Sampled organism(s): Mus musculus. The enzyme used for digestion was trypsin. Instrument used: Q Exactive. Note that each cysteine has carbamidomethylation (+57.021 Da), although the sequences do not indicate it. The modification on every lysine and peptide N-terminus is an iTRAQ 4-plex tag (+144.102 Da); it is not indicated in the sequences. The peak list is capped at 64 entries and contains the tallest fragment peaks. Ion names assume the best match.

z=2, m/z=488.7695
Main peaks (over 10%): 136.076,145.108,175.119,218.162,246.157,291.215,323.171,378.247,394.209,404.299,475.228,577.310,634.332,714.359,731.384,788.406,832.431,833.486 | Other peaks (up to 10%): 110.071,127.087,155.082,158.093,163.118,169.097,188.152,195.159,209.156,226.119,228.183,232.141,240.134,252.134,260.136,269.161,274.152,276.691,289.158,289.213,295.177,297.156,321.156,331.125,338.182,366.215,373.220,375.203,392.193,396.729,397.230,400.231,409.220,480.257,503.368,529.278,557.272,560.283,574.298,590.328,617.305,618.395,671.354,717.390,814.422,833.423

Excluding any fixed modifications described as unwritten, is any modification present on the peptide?
No, none to report.

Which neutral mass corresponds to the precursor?
975.524 Da, calculated as (m/z − 1.00728) × 2.

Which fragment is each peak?
175.119 -> y1 | 338.182 -> y2 | 409.220 -> y3 | 480.257 -> y4 | 577.310 -> y5 | 289.158 -> y5²⁺ | 634.332 -> y6 | 731.384 -> y7 | 246.157 -> b1 | 400.231 -> b3 | 158.093 -> y1-NH3 | 321.156 -> y2-NH3 | 392.193 -> y3-NH3 | 560.283 -> y5-NH3 | 617.305 -> y6-NH3 | 714.359 -> y7-NH3 | 218.162 -> a1 | 127.087 -> int. PG-CO | 155.082 -> int. PG | 169.097 -> int. PA | 226.119 -> int. GPA | 240.134 -> int. PAA | 252.134 -> int. PGP | 297.156 -> int. GPAA | 323.171 -> int. PGPA | 394.209 -> int. PGPAA | 557.272 -> int. PGPAAY | 136.076 -> Y immonium | 145.108 -> cleaved tag

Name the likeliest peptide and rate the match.
TPGPAAYR, probability 99%

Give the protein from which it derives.
Ciliary microtubule associated protein 1A (Cimap1a, Q920N1), residues 179 to 186.

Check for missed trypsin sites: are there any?
No missed cleavages.

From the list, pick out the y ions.
y1, y2, y3, y4, y5, y6 and y7.

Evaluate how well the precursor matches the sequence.
The expected m/z is 488.7703, making the error -1.6 ppm.